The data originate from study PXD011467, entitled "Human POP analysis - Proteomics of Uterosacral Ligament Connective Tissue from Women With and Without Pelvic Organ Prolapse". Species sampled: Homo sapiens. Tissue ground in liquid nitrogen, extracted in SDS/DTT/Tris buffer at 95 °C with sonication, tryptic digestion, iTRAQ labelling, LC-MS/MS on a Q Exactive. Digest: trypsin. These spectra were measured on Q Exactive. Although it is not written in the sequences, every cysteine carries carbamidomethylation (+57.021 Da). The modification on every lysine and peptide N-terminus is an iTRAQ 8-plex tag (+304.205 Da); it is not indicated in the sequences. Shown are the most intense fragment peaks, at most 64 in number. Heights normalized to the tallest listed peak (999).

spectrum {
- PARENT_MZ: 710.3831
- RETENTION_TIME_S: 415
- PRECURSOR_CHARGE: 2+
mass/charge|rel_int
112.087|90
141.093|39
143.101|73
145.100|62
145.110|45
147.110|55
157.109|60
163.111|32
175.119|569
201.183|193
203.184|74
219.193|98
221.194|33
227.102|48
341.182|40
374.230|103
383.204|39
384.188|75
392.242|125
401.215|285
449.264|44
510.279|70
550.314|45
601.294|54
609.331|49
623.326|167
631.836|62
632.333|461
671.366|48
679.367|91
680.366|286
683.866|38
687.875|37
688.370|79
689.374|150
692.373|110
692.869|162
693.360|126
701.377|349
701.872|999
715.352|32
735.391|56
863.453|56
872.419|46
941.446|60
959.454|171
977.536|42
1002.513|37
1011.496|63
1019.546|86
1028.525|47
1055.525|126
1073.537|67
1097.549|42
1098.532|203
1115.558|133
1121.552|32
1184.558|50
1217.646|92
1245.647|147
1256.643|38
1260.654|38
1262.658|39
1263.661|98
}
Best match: SGTGQQRPER, confident, 99%
Elemental formula: C50[13C]7H98N21[15N]O20
Bonds covered: 7 of 9
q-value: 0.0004
Source protein: Collagen alpha-1(VI) chain (COL6A1, P12109)
Residues: 879-888
Taxon: Homo sapiens
Fragment annotation: 112.087 immonium R-NH3; 157.109 y1-H2O; 175.119 y1; 227.102 int(PE); 383.204 y3-H2O; 384.188 y3-NH3; 392.242 b1; 401.215 y3; 449.264 b2; 510.279 b7++; 550.314 b3; 623.326 b9++; 701.377 parent-H2O++; 701.872 parent-NH3++; 735.391 b5; 863.453 b6; 1002.513 b7-NH3; 1011.496 y9-NH3; 1019.546 b7; 1028.525 y9; 1217.646 a9; 1245.647 b9